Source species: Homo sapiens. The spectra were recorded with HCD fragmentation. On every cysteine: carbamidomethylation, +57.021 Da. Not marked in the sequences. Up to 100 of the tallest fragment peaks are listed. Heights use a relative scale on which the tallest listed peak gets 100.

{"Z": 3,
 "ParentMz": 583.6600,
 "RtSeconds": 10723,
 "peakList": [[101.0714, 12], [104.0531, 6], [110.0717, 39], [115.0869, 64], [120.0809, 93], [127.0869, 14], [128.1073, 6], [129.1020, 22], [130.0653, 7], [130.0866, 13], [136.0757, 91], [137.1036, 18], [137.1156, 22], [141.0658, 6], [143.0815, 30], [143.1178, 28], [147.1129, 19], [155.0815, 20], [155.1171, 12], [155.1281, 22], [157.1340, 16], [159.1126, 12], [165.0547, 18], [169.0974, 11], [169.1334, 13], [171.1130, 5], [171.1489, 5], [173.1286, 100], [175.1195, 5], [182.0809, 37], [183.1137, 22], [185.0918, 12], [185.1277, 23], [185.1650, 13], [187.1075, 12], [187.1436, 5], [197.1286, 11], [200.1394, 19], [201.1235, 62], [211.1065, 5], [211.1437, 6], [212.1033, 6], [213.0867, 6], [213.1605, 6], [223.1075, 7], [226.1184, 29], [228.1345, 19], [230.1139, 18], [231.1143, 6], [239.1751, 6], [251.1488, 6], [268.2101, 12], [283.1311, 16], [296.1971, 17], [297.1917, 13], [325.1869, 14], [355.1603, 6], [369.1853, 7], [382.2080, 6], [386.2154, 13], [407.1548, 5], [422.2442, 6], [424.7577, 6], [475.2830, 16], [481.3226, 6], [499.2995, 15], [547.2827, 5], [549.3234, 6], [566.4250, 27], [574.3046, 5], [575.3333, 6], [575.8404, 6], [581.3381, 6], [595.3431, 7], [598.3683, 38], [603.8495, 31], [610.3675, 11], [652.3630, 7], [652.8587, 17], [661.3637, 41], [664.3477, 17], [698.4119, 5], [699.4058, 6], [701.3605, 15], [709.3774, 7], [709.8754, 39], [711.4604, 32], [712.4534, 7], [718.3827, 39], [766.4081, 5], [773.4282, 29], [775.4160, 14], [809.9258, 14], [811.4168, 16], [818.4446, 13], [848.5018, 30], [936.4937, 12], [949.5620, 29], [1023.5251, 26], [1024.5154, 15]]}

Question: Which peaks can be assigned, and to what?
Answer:
230.11	y2 +PN
386.22	y3 +R
499.30	y4 +I
598.37	y5 +V
711.46	y6 +L
848.50	y7 +H
424.76	y7++
949.56	y8 +T
475.28	y8++
575.33	y10++ +SI
603.85	y11++ +G
661.36	y12++ +N(+0.98)
718.38	y13++ +N
818.44	y15++ +SL
201.12	b2 +LS
212.10	y2-H2O
213.09	y2-NH3
369.19	y3-NH3
581.34	y5-NH3
595.34	y11-NH3++
652.36	y12-H2O++
652.86	y12-NH3++
709.38	y13-H2O++
709.88	y13-NH3++
766.41	y14-NH3++
809.93	y15-NH3++
183.11	b2-H2O
296.20	b3-H2O
173.13	a2
110.07	imm. H
575.84	y10++ M+1

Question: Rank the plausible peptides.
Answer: LSLNN(+0.98)GSITHLVIRPN, probability 98%

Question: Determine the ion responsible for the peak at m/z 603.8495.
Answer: m/z 603.8495, ion y11++, the last 11 residues (GSITHLVIRPN), charge 2+.

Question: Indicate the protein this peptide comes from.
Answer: Serine/threonine-protein phosphatase PGAM5, mitochondrial (PGAM5, Q96HS1), residues 252 to 267.

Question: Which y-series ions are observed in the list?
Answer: y2, y3, y4, y5, y6, y7, y8, y10, y11, y12, y13 and y15.